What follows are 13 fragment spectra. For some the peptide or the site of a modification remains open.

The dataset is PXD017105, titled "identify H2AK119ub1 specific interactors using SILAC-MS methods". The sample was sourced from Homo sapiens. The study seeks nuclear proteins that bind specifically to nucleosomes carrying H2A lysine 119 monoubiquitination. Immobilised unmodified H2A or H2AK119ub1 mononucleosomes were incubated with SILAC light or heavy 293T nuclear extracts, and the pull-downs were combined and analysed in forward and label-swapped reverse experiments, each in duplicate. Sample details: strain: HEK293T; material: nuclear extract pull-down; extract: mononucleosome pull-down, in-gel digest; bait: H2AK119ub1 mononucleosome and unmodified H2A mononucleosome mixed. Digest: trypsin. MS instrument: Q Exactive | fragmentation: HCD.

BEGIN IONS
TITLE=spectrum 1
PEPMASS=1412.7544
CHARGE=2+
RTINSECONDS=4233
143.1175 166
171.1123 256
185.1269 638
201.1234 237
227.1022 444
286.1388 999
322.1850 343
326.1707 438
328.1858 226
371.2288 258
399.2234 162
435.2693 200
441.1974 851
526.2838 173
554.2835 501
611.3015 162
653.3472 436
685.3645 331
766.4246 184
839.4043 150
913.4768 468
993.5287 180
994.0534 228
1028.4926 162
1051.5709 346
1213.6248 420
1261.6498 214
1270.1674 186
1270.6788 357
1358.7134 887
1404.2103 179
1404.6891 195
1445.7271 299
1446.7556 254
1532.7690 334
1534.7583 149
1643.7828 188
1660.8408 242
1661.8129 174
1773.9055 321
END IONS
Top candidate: GLDIPEVDLVIQSSPPK[Label:13C(6)15N(2)]DVESYIHR[Label:13C(6)15N(4)] (90%)
Ions assigned:
a2 143.1175
b2 171.1123
y1 185.1269
int. PE 227.1022
b3 286.1388
y2 322.1850
int. DIP 326.1707
int. VDL 328.1858
a4 371.2288
b4 399.2234
y3 435.2693
int. PEVD 441.1974
int. PEVDL 554.2835
int. PEVDLV 653.3472
y5 685.3645
b8 839.4043
y7 913.4768
y17^2 993.5287
y8 1028.4926
b10 1051.5709
y21^2 1213.6248
y10 1261.6498
y22^2 1270.1674
y22^2 isotope 1270.6788
y11 1358.7134
prec-17^2 1404.2103
y12 1445.7271
y13 1532.7690
y14-17 1643.7828
y14 1660.8408
y15 1773.9055

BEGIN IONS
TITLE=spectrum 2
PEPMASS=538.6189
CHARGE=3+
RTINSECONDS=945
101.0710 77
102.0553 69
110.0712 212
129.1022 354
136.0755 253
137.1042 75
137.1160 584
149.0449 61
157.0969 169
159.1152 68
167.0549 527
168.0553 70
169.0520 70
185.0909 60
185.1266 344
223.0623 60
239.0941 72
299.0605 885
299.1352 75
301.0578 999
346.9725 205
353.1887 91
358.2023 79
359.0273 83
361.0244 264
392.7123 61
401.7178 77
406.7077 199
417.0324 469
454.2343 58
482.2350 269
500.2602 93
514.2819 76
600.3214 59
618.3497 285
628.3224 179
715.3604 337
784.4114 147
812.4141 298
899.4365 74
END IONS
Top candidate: R[Label:13C(6)15N(4)]WEK[Label:13C(6)15N(2)]PSPSNVTER[Label:13C(6)15N(4)] (99%)
Ions assigned:
imm(E) 102.0553
y1 185.1266
int. PSN 299.1352
b5^2 358.2023
b6-18^2 392.7123
b6^2 401.7178
y7^2 406.7077
b3 482.2350
y4 514.2819
b10^2 600.3214
b4 618.3497
y5 628.3224
y6 715.3604
b6-18 784.4114
y7 812.4141
y8 899.4365

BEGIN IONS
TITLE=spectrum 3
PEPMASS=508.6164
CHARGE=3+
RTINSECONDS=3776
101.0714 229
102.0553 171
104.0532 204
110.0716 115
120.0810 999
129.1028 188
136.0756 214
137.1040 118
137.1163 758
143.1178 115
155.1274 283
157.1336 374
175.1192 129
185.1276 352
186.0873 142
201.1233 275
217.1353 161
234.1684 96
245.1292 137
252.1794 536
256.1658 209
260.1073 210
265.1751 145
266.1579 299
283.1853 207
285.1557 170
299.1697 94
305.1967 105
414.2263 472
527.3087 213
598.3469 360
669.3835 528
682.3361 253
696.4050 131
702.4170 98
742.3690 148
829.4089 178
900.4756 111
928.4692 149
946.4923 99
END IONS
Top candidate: VGQLSEGAIAAIMQK[Label:13C(6)15N(2)] (99%)
Ions assigned:
imm(Q) 101.0714
imm(E) 102.0553
imm(M) 104.0532
a2 129.1028
y1-18 137.1163
y1 155.1274
int. AIA 256.1658
y2-18 265.1751
y2-17 266.1579
y2 283.1853
b3 285.1557
int. GQL 299.1697
y3 414.2263
y4 527.3087
y5 598.3469
y6 669.3835
b8 742.3690

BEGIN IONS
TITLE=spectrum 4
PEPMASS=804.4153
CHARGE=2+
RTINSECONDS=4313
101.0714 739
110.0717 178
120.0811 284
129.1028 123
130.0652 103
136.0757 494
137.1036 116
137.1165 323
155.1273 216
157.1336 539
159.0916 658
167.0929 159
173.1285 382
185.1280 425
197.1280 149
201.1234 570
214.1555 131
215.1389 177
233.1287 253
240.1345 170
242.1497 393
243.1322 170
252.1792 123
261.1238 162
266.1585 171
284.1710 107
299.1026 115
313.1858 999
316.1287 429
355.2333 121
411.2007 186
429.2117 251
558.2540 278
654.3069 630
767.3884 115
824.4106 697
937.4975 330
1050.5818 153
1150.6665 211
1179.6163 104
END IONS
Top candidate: EIWELIGIPEDQR[Label:13C(6)15N(4)] (99%)
Ions assigned:
imm(Q) 101.0714
imm(W) 159.0916
y1 185.1280
a2 215.1389
b2 243.1322
y2 313.1858
int. WE 316.1287
b3-18 411.2007
b3 429.2117
b4 558.2540
y5 654.3069
y6 767.3884
y7 824.4106
y8 937.4975
y9 1050.5818
y10 1179.6163

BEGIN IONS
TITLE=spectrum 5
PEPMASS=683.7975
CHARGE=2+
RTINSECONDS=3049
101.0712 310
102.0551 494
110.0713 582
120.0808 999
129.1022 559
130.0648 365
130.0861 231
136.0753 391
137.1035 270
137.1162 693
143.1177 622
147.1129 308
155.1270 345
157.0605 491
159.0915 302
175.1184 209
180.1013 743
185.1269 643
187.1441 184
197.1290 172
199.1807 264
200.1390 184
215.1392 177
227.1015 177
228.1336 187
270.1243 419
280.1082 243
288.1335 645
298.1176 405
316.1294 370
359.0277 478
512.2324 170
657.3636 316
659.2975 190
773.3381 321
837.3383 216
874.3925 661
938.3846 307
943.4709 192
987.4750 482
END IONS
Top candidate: EWLTNFM[Oxidation]EDR[Label:13C(6)15N(4)] (40%)
Ions assigned:
a1 102.0551
imm(F) 120.0808
imm(W) 159.0915
y1 185.1269
a2 288.1335
b2-18 298.1176
b2 316.1294
y4-64 512.2324
y5-64 659.2975
y6 837.3383
y7-64 874.3925
y7 938.3846
y8-64 987.4750

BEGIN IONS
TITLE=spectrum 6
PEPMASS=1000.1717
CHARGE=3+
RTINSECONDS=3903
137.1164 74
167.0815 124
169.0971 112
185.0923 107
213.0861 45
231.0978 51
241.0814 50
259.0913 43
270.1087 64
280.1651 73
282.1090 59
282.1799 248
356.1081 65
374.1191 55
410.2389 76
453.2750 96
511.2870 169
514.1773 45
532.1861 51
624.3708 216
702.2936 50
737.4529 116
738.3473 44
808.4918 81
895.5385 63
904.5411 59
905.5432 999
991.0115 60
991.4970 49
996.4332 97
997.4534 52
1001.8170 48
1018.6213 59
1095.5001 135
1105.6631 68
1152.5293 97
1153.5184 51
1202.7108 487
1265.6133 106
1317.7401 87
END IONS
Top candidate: K[Label:13C(6)15N(2)]TQEQDEEVGLGTEEDPSLPALLTQPR[Label:13C(6)15N(4)] (99%)
Ions assigned:
int. PS-18 167.0815
int. PA 169.0971
int. PS 185.0923
int. DP 213.0861
int. TE 231.0978
int. EE-18 241.0814
int. EE 259.0913
y2 282.1799
int. DEE-18 356.1081
int. DEE 374.1191
y3 410.2389
y8^2 453.2750
y4 511.2870
y5 624.3708
y6 737.4529
b6 738.3473
y7 808.4918
y8 905.5432
b8 996.4332
y9 1018.6213
b9 1095.5001
y10 1105.6631
b10 1152.5293
y11 1202.7108
b11 1265.6133
y12 1317.7401

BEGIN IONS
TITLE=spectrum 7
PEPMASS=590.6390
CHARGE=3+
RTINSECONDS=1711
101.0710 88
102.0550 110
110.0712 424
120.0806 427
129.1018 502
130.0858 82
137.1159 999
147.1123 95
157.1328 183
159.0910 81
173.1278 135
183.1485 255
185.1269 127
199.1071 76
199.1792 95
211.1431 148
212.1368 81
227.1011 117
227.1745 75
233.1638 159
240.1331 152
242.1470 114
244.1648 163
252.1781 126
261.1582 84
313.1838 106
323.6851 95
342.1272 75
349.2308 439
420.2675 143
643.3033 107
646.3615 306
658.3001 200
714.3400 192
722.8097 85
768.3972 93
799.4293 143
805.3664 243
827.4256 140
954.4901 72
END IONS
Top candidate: FK[Label:13C(6)15N(2)]QEPEDELPEAPPK[Label:13C(6)15N(2)] (50%)
Ions assigned:
imm(Q) 101.0710
imm(E) 102.0550
imm(F) 120.0806
y1-18 137.1159
y2 252.1781
y6^2 323.6851
int. PED 342.1272
y3 349.2308
y4 420.2675
y6 646.3615

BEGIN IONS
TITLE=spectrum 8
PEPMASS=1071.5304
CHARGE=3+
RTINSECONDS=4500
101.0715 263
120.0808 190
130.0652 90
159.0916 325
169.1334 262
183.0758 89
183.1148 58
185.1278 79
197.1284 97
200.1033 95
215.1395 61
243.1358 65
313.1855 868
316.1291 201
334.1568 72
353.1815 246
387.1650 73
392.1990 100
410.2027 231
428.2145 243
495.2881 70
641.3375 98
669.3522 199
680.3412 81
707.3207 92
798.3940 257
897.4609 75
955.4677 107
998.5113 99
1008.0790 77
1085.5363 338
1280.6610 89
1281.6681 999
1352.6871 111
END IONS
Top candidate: ELQGLATNQPFFWEAQAPVSTVEQLDQR[Label:13C(6)15N(4)] (90%)
Ions assigned:
imm(Q) 101.0715
imm(F) 120.0808
imm(W) 159.0916
int. PV-28 169.1334
y1 185.1278
int. PV 197.1284
int. AQ 200.1033
a2 215.1395
b2 243.1358
y2 313.1855
int. WE 316.1291
int. FW 334.1568
b3-18 353.1815
int. WEA 387.1650
int. PFF 392.1990
b4-18 410.2027
b4 428.2145
y11^2 641.3375
y5 669.3522
int. PFFWE 707.3207
y6 798.3940
y7 897.4609
b9 955.4677
y8 998.5113
y9 1085.5363
y11 1281.6681
y12 1352.6871

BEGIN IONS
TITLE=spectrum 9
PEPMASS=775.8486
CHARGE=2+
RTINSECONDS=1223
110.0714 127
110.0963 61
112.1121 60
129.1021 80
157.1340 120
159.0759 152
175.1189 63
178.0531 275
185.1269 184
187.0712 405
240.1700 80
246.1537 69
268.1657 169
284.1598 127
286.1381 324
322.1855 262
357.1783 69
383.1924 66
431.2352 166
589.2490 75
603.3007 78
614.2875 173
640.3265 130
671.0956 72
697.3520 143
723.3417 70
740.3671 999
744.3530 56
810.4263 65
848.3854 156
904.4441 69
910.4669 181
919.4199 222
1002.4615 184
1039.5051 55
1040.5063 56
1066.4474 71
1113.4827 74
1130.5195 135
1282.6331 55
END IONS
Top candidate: GEVAQM[Oxidation]AAYYEHR[Label:13C(6)15N(4)] (99%)
Ions assigned:
imm(H) 110.0714
a2 159.0759
y1 185.1269
b2 187.0712
b3 286.1381
y2 322.1855
b4 357.1783
y9-17^2 589.2490
y4 614.2875
y6 848.3854
y7 919.4199
y8-64 1002.4615
y8 1066.4474
y9-64 1130.5195

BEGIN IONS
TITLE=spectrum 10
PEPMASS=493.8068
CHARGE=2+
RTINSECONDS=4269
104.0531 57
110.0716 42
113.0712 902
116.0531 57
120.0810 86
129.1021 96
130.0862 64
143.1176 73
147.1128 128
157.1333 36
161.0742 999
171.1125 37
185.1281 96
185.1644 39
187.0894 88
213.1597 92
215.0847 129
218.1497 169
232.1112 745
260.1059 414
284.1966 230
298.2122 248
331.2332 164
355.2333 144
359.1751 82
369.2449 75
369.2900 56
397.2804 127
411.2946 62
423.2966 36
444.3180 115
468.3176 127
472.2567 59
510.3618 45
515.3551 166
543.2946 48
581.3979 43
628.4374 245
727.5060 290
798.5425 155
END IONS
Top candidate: [Carbamidomethyl]-MAVLALLAK (70%); or M[Carbamidomethyl]AVLALLAK (20%)
The site of the modification is ambiguous.
Ions assigned, assuming the first:
imm(M) 104.0531
y1-18 129.1021
y1-17 130.0862
int. AV-28 143.1176
y1 147.1128
int. LA-28 157.1333
a1 161.0742
int. AV 171.1125
int. LA 185.1281
int. VL-28 185.1644
int. VL 213.1597
y2 218.1497
a2 232.1112
b2 260.1059
int. AVL 284.1966
int. LAL 298.2122
y3 331.2332
int. AVLA 355.2333
b3 359.1751
int. VLAL 397.2804
int. LALL 411.2946
y4 444.3180
b4 472.2567
y5 515.3551
b5 543.2946
y6 628.4374
y7 727.5060
y8 798.5425

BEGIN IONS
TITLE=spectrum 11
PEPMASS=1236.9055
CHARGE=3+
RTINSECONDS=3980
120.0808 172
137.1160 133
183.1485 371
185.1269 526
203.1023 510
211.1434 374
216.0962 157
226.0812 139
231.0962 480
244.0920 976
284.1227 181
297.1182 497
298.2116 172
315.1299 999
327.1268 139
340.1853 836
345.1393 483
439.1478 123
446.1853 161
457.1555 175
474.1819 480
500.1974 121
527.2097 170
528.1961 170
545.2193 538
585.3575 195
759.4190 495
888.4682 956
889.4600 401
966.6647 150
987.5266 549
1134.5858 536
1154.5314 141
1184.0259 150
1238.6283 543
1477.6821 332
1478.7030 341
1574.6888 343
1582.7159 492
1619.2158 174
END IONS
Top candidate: TENEAPIEISSDDSK[Label:13C(6)15N(2)]EDYSLNNDFVESSTSVLR[Label:13C(6)15N(4)] (90%)
Ions assigned:
imm(F) 120.0808
int. PI-28 183.1485
y1 185.1269
a2 203.1023
int. PI 211.1434
int. EN-28 216.0962
int. EN-18 226.0812
b2 231.0962
int. EN 244.0920
int. NEA-18 297.1182
y2 298.2116
int. NEA 315.1299
b3-18 327.1268
int. PIE 340.1853
b3 345.1393
a4 446.1853
b4-17 457.1555
b4 474.1819
b5-18 527.2097
b5-17 528.1961
b5 545.2193
y5 585.3575
y7 759.4190
y8 888.4682
y9 987.5266
y10 1134.5858
b11-17 1154.5314
y26^2 1477.6821
y28^2 1582.7159

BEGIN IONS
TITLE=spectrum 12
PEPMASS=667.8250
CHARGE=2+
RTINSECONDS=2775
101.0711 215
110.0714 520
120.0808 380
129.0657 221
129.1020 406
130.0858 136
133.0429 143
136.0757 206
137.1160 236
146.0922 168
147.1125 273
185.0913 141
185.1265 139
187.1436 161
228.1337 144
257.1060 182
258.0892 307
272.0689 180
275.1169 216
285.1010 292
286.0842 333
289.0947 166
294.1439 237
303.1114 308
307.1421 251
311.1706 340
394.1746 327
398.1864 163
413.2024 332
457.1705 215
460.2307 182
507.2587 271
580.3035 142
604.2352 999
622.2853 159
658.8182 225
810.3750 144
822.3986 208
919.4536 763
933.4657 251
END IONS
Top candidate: no peptide assigned

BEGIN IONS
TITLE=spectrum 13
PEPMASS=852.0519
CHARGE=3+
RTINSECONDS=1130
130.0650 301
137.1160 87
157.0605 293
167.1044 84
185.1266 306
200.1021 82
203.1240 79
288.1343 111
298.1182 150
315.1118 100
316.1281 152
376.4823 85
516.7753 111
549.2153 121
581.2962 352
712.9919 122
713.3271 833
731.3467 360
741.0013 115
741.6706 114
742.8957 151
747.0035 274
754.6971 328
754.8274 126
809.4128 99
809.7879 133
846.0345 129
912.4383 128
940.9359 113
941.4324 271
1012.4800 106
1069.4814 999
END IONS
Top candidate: EWTPC[Carbamidomethyl]GPHQGQDEGR[Label:13C(6)15N(4)]GPAPGSGTR[Label:13C(6)15N(4)] (90%)
Ions assigned:
y1 185.1266
a2 288.1343
b2-18 298.1182
int. PC[Carbamidomethyl]G 315.1118
b2 316.1281
y11^2 516.7753
y12^2 581.2962
y21^3 713.3271
y15^2 731.3467
y22^3 747.0035
y9 809.4128
y18^2 912.4383
y19^2 940.9359
y21^2 1069.4814